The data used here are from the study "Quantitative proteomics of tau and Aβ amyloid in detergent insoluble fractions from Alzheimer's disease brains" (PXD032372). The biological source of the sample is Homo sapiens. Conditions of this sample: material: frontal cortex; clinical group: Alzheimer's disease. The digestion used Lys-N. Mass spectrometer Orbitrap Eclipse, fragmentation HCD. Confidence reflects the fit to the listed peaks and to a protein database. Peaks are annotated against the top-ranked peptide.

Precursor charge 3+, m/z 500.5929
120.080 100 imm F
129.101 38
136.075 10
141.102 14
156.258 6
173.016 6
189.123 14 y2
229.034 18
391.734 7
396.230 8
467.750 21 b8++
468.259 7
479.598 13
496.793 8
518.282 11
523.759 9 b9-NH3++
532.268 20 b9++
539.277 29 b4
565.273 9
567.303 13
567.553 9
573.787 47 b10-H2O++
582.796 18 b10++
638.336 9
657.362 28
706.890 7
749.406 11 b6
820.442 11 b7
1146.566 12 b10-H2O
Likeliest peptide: KC[Carbamidomethyl]LHPLANETFVA [99%]
Monoisotopic mass: 1498.7602 Da; Precursor error: -2.2 ppm; Taxon: Homo sapiens; Precursor neutral mass: 1498.757 Da; Residues the ladder does not order: K1-H4, P5-L6, V12-A13